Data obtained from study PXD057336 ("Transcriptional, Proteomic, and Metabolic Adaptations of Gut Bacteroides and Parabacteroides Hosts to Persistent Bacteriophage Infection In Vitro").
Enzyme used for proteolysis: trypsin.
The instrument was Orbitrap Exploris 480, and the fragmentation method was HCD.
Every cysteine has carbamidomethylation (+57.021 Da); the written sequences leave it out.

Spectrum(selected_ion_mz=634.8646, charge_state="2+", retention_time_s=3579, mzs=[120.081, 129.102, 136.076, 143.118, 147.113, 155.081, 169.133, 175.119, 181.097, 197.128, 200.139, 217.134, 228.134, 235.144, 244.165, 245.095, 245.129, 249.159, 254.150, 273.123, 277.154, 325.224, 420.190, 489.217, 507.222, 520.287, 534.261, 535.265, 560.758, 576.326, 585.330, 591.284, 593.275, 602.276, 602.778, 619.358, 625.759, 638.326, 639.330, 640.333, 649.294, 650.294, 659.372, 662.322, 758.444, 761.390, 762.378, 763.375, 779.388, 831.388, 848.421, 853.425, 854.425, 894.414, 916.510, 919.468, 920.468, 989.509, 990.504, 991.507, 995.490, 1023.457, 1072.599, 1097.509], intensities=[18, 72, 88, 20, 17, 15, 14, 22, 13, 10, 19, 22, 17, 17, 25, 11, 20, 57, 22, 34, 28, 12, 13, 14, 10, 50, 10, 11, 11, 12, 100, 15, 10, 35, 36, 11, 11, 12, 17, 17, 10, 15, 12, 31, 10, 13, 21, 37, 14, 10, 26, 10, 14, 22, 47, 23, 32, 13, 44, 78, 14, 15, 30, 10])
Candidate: VPGVGTVSISGAPK
P(correct): 99%
Molecular formula: C56H97N15O18
Share of listed intensity explained: 24%
Observed mass: 1267.715 Da
Annotated peaks: y1-H2O 129.10; y1 147.11; a2 169.13; b2 197.13; y2 244.17; b3 254.15; y13-H2O++ 576.33; y13++ 585.33; y7 659.37; y8 758.44; y10 916.51; y12 1072.60